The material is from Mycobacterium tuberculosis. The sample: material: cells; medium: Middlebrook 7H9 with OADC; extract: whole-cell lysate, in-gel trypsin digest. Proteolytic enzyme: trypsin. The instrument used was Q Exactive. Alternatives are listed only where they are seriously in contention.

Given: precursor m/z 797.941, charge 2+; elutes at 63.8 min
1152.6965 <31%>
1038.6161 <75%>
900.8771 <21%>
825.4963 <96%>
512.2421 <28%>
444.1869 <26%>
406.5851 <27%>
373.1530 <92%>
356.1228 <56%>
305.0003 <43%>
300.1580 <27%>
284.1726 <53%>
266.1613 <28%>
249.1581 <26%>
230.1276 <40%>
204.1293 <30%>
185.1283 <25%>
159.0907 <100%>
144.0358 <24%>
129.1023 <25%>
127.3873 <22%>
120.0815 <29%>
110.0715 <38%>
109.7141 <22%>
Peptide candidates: {"WADALGGVPLAFIHK": "high, 90%"}
PTMs: none | Elemental formula: C77H115N19O18 | Theoretical neutral mass: 1593.8667 Da | Bonds covered: 5 of 14 | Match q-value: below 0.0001 | Protein: Ribose-phosphate pyrophosphokinase (prs, P9WKE3) | Taxon: Mycobacterium tuberculosis | Precursor neutral mass: 1593.867 Da
Matched peaks: 159.0907 immonium W; 825.4963 y7; 373.1530 b3; 1038.6161 y10; 284.1726 y2; 230.1276 a2; 110.0715 immonium H; 120.0815 immonium F; 266.1613 y2-H2O; 300.1580 internal-DAL; 444.1869 b4; 185.1283 internal-AL; 129.1023 y1-H2O